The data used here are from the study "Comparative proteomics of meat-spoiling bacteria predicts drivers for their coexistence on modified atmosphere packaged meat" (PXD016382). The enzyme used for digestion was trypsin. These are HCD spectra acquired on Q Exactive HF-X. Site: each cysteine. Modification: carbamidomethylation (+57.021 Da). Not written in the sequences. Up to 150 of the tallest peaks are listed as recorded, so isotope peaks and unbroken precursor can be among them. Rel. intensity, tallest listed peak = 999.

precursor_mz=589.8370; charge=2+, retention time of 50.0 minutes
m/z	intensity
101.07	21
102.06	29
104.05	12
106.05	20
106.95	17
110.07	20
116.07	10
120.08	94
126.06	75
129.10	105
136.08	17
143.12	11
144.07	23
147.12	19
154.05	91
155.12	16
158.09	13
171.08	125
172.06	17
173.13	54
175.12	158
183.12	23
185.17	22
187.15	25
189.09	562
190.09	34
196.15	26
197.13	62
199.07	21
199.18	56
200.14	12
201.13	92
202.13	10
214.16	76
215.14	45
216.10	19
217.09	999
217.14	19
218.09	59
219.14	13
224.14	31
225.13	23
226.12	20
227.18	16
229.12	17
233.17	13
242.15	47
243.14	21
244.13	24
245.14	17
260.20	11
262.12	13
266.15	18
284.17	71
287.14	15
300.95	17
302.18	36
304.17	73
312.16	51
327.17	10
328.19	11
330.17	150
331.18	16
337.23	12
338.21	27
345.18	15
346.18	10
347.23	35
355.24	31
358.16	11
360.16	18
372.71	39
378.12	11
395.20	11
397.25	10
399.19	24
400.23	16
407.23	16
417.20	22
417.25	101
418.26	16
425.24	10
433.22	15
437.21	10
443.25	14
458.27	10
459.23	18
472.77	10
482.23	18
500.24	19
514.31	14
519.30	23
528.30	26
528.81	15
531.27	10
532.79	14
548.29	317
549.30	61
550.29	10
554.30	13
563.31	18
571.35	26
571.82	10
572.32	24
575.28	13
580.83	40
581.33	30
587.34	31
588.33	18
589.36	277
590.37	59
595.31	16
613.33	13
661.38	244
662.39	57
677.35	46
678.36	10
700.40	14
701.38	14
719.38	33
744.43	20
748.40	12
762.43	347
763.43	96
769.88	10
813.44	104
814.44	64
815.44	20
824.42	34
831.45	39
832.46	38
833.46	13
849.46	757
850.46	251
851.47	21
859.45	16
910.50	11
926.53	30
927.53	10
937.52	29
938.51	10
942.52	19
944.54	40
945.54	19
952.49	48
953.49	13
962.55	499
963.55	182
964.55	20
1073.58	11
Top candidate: QLLFNTDKLS (90%)
Modifications: none | Formula: C53H87N13O17 | Mass error: +21.3 ppm | Share of listed intensity explained: 11% | Cleavages seen: 7 of 9 | Neutral mass: 1177.659 Da | Order not fixed by the main ion series: Q1-L2, T6-D7
Identified fragments: 106.05 y1; 219.14 y2; 347.23 y3; 563.31 y5; 677.35 y6; 824.42 y7; 937.52 y8; 242.15 b2; 355.24 b3; 201.13 y2-H2O; 330.17 y6-H2O++; 224.14 b2-H2O; 225.13 b2-NH3; 337.23 b3-H2O; 338.21 b3-NH3; 942.52 b8-H2O; 528.30 b9-H2O++; 101.07 a1; 214.16 a2; 580.83 precursor-H2O++; 120.08 Imm-F; 202.13 y2-H2O 13C; 528.81 b9-H2O++ 13C; 581.33 precursor-H2O++ 13C; 678.36 y6 13C; 938.51 y8 13C
Further peaks fit a co-eluting peptide: SELSTLMIER, 2+, precursor 589.81. Ions: 175.12 y1; 217.09 b2; 304.17 y2; 417.20 b4; 417.25 y3; 548.29 y4; 661.38 y5; 762.43 y6; 849.46 y7; 962.55 y8